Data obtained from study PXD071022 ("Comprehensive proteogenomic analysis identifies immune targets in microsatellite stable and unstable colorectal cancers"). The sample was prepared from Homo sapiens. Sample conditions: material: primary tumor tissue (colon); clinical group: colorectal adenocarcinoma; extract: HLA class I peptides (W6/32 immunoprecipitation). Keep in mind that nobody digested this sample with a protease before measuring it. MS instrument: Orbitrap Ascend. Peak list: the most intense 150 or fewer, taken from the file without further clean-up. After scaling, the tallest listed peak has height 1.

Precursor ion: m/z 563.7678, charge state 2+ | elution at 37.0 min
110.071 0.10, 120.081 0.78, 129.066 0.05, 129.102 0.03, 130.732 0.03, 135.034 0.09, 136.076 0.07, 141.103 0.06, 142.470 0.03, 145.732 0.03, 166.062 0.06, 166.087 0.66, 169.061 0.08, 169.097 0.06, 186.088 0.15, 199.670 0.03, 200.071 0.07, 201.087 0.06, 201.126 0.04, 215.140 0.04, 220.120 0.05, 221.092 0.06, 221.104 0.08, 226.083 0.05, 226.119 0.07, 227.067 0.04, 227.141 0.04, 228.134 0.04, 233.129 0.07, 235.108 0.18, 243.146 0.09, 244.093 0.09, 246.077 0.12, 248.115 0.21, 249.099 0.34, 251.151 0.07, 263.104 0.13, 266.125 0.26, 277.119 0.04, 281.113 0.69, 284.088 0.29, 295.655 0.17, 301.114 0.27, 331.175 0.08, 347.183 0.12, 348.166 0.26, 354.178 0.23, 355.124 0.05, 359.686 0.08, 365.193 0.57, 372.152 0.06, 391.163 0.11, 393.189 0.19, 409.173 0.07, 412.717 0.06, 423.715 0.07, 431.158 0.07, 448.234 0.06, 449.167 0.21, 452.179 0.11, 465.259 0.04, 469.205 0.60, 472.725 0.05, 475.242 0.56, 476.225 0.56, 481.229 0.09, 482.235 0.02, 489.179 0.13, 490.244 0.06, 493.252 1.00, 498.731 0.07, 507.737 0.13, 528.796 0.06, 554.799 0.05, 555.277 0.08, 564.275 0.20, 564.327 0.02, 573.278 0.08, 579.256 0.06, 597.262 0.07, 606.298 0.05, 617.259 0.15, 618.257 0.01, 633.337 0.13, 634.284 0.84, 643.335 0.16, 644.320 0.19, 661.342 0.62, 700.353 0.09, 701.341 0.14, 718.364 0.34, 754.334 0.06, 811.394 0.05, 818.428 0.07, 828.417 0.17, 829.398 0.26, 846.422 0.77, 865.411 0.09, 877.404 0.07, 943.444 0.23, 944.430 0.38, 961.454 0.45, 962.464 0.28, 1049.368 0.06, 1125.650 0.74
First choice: QHVQPAGQDF
Confidence in the match: secure, 99%
Other candidates: none
PTMs: none
Mass error: +0.6 ppm
Explained intensity: 75%
Cleavages seen: 8 of 9
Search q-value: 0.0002
Species: Homo sapiens
Stretches of unproven order: Q1-H2
Marked peaks:
110.07 imm H
120.08 imm F
129.07 internal AG
141.10 internal PA-CO
166.09 y1
169.10 internal PA
186.09 internal GQ
226.12 internal QP
228.13 internal VQ
244.09 internal QD
248.12 b2-H2O
249.10 b2-NH3
263.10 y2-H2O
266.13 b2
281.11 y2
295.66 b5^2+
301.11 internal GQD
331.18 b6^2+
347.18 b3-H2O
348.17 b3-NH3
354.18 internal QPAG
359.69 b7^2+
365.19 b3
372.15 internal AGQD
391.16 y3-H2O
409.17 y3
423.72 b8^2+
449.17 y4-NH3
465.26 a4
469.21 internal PAGQD
475.24 b4-H2O
476.23 b4-NH3
481.23 b9^2+
493.25 b4
573.28 b5-NH3
617.26 y6-NH3
618.26 y6-NH3 isotope
634.28 y6
643.34 b6-H2O
644.32 b6-NH3
661.34 b6
700.35 b7-H2O
701.34 b7-NH3
718.36 b7
818.43 a8
828.42 b8-H2O
829.40 b8-NH3
846.42 b8
943.44 b9-H2O
944.43 b9-NH3
961.45 b9
962.46 b9 isotope